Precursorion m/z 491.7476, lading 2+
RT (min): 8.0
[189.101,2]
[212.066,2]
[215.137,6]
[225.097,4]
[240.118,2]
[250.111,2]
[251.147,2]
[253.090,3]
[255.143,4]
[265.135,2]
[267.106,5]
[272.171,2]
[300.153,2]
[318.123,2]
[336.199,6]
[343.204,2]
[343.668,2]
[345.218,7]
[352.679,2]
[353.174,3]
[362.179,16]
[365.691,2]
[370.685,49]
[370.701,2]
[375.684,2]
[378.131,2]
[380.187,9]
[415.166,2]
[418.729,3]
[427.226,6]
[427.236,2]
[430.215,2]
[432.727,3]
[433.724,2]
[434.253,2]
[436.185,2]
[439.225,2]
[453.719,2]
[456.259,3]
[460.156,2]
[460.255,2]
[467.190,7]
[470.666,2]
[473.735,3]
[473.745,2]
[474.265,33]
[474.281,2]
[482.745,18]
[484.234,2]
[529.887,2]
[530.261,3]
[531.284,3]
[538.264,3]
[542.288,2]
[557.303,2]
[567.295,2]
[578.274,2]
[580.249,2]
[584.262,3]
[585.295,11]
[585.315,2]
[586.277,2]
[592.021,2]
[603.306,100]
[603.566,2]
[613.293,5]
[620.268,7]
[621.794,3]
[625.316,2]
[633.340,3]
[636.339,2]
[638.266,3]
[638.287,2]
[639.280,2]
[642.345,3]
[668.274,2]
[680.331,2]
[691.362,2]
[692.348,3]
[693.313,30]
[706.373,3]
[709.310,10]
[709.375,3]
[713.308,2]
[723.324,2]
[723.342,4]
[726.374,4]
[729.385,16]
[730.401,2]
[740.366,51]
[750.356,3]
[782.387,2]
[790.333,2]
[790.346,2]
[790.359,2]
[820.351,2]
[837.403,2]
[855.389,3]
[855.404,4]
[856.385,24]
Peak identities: 603.306 (y(5)), 740.366 (y(6)), 370.685 (y(6)^2+), 474.265 (y(4)), 482.745 (precursor-H2O^2+), 362.179 (b(3)-H2O), 585.295 (y(5)-H2O), 709.310 (b(6)), 380.187 (b(3)), 620.268 (b(5)-H2O), 345.218 (y(3)), 427.226 (y(7)^2+), 215.137 (a(2)), 267.106 (internal HE), 723.342 (y(6)-NH3), 456.259 (y(4)-H2O), 586.277 (y(5)-NH3), 790.359 (b(7)-H2O), 251.147 (internal LH), 300.153 (internal EAV)
ID: ELHEEAVR
Match confidence: 99%
Modifications: none
Calculated mass: 981.4880 Da
Error: -7.4 ppm
Matched intensity: 57%
Bond coverage: 6 of 7
Source protein: Dystrophin (DMD, P11532)
Neutral mass: 981.481 Da

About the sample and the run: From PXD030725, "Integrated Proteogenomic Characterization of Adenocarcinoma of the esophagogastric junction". Organism: Homo sapiens. Tissue ground under liquid nitrogen, lysed, TCA precipitated, trypsin digested; phosphopeptides enriched by IMAC; nanoElute reversed-phase gradient, timsTOF Pro in PASEF mode. Conditions of this sample: material: esophagogastric junction tissue. For digestion, trypsin was used.